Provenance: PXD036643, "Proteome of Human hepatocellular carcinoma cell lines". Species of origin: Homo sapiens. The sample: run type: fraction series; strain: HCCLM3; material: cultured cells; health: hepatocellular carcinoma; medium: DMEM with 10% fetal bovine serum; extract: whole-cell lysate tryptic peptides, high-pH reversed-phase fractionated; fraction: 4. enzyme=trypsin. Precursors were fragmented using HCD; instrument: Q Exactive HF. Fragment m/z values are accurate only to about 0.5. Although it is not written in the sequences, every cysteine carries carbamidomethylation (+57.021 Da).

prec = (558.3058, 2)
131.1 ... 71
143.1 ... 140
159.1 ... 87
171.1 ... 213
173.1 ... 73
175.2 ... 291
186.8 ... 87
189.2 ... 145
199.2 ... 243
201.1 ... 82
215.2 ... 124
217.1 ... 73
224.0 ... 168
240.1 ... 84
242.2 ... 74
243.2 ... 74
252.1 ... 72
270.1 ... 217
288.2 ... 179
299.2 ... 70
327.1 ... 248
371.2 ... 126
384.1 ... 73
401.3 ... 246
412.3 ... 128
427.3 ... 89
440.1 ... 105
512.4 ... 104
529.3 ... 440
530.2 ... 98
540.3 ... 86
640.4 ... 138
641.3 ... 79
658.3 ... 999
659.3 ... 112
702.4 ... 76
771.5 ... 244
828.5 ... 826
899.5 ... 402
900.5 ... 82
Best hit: ESAGLEQLLR (prob. 0.99)
Mass error: -1.1 ppm; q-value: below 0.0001; Species: Homo sapiens; Observed mass: 1114.597 Da
Marked peaks:
m/z 175.2: y1
m/z 189.2: a2
m/z 199.2: b2-H2O
m/z 217.1: b2
m/z 270.1: b3-H2O
m/z 288.2: y2
m/z 327.1: b4-H2O
m/z 384.1: y3-NH3
m/z 401.3: y3
m/z 440.1: b5-H2O
m/z 512.4: y4-NH3
m/z 529.3: y4
m/z 530.2: y4 iso1
m/z 640.4: y5-H2O
m/z 658.3: y5
m/z 659.3: y5 iso1
m/z 771.5: y6
m/z 828.5: y7
m/z 899.5: y8
m/z 900.5: y8 iso1